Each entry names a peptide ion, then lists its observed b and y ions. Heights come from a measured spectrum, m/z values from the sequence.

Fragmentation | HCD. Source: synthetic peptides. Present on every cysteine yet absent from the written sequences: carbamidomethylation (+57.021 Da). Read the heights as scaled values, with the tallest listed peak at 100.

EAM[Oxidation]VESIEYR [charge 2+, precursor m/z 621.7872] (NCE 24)
175.119,6.2% y1+
201.087,3.9% b2+
338.182,20.8% y2+
348.122,20.6% b3+
447.191,7.4% b4+
448.230,1.3% y7++
467.225,33.3% y3+
521.747,35.8% y8++
557.266,4.3% y9++
576.233,4.1% b5+
580.309,20.1% y4+
663.265,1.3% b6+
667.341,83.0% y5+
776.349,0.7% b7+
796.384,100.0% y6+
895.452,54.1% y7+
905.392,0.7% b8+
1042.487,8.1% y8+
1068.455,0.4% b9+
1113.525,0.3% y9+

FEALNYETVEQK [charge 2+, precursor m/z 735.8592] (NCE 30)
147.113,12.8% y1+
275.171,15.1% y2+
277.118,100.0% b2+
348.155,93.2% b3+
404.214,18.6% y3+
461.239,4.3% b4+
503.282,14.2% y4+
562.285,3.0% y9++
575.282,3.5% b5+
604.330,23.8% y5+
662.325,3.0% y11++
733.373,35.4% y6+
738.346,4.1% b6+
896.436,38.4% y7+
1010.479,58.6% y8+
1123.563,30.4% y9+
1194.600,40.8% y10+
1323.643,4.8% y11+

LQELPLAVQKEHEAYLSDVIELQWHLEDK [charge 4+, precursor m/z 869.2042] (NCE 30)
147.113,12.9% y1+
242.150,99.9% b2+
262.140,17.5% y2+
371.193,100.0% b3+
391.182,7.4% y3+
484.277,15.1% b4+
504.266,19.1% y4+
599.299,6.7% y9++
641.325,40.1% y5+
655.841,8.5% y10++
806.404,7.3% y13++
827.405,46.7% y6+
875.462,5.3% b15++
927.468,8.3% y23+++
955.463,23.0% y7+
997.513,19.3% y25+++
1033.034,12.2% b18++
1068.547,36.1% y8+
1071.559,5.8% b27+++
1082.568,7.2% b19++
1177.569,6.9% y19++
1197.590,35.3% y9+
1241.616,6.9% y20++
1310.674,27.5% y10+
1409.742,10.5% y11+
1524.769,10.5% y12+
1611.801,15.8% y13+

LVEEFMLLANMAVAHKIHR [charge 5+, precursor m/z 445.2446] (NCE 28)
175.119,16.1% y1+
213.160,12.4% b2+
287.512,1.2% y7+++
312.178,11.3% y2+
342.202,9.1% b3+
345.712,24.2% y5++
354.871,1.1% y9+++
381.230,22.1% y6++
416.565,1.9% y11+++
425.262,20.4% y3+
430.764,39.3% y7++
454.259,4.0% y12+++
466.283,50.0% y8++
471.245,19.1% b4+
531.803,34.1% y9++
553.357,25.6% y4+
588.825,60.5% y10++
618.313,20.5% b5+
624.343,100.0% y11++
680.885,23.4% y12++
690.416,19.2% y5+
737.427,1.8% y13++
749.354,11.8% b6+
761.453,29.5% y6+
860.521,13.7% y7+
931.558,8.7% y8+
1062.599,1.7% y9+

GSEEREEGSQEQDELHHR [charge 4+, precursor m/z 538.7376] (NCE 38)
145.061,48.1% b2+
175.119,83.3% y1+
225.122,31.2% y3++
281.664,26.3% y4++
312.178,100.0% y2+
346.185,17.7% y5++
403.699,20.5% y6++
449.237,83.5% y3+
532.249,29.8% y8++
562.321,48.4% y4+
626.949,20.8% y15+++
669.963,27.1% y16+++
688.290,18.2% b6+
691.363,34.6% y5+
806.390,64.7% y6+
817.332,43.8% b7+
874.354,17.7% b8+
934.449,29.6% y7+
1063.492,17.9% y8+

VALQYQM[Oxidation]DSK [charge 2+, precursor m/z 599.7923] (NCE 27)
147.113,6.3% y1+
171.113,93.2% b2+
234.145,24.6% y2+
284.197,29.5% b3+
312.637,0.6% y5++
349.172,8.8% y3+
394.168,1.4% y6++
412.255,14.7% b4+
458.197,16.9% y7++
496.207,18.1% y4+
514.740,64.8% y8++
550.258,9.4% y9++
575.319,4.8% b5+
624.266,27.2% y5+
703.377,1.3% b6+
787.329,100.0% y6+
850.413,0.7% b7+
915.388,46.8% y7+
1028.472,32.4% y8+
1052.472,0.6% b9+
1099.509,13.5% y9+

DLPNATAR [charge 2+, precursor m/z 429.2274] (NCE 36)
175.119,24.6% y1+
246.156,10.0% y2+
315.172,17.9% y6++
347.204,15.1% y3+
418.241,44.6% y4+
532.284,100.0% y5+
612.299,10.1% b6+
629.337,83.3% y6+

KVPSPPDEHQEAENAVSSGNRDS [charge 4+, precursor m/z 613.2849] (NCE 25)
106.050,8.8% y1+
228.171,4.0% b2+
361.657,13.2% y7++
411.191,3.4% y8++
482.228,1.6% b13+++
491.221,2.5% y4+
520.243,8.8% b14+++
543.922,18.8% b15+++
548.242,14.9% y5+
576.944,2.6% b16+++
603.771,6.2% y12++
605.955,7.5% b17+++
622.799,2.8% b11++
635.274,19.6% y6+
658.318,7.1% b12++
721.388,2.2% b7+
722.306,78.5% y7+
722.839,15.4% b13++
741.656,3.5% y21+++
779.860,46.3% b14++
815.379,100.0% b15++
821.375,7.0% y8+
864.913,11.6% b16++
908.429,3.7% b17++

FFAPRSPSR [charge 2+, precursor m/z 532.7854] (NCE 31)
175.119,94.5% y1+
295.144,100.0% b2+
350.198,35.2% y6++
359.204,15.1% y3+
366.181,20.1% b3+
385.717,28.2% y7++
446.236,26.5% y4+
459.251,17.0% y8++
619.335,12.5% b5+
699.390,14.4% y6+
706.367,5.2% b6+
770.427,11.5% y7+
890.452,44.3% b8+

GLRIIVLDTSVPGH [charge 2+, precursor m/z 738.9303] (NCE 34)
156.077,68.6% y1+
171.113,0.3% b2+
213.098,23.8% y2+
310.151,100.0% y3+
327.214,2.5% b3+
383.271,0.5% b7++
409.219,2.8% y4+
440.298,1.0% b4+
440.784,1.0% b8++
491.308,0.7% b9++
496.251,0.3% y5+
553.382,2.3% b5+
597.299,1.4% y6+
652.450,3.8% b6+
712.326,0.3% y7+
765.535,3.7% b7+
825.410,0.3% y8+
880.561,20.3% b8+
981.609,1.8% b9+
1068.641,16.6% b10+
1167.710,27.0% b11+
1321.784,6.1% b13+

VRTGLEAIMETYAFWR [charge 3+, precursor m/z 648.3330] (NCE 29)
175.119,13.2% y1+
328.690,5.6% b6++
361.198,14.3% y2+
364.208,16.8% b7++
420.751,10.6% b8++
422.211,6.6% y6++
508.267,37.5% y3+
579.304,55.0% y4+
656.373,25.1% b6+
727.410,100.0% b7+
742.367,45.6% y5+
840.494,87.3% b8+
843.415,60.3% y6+
844.411,24.6% y14++
971.534,24.5% b9+
972.457,54.3% y7+
1100.577,12.5% b10+
1103.498,38.5% y8+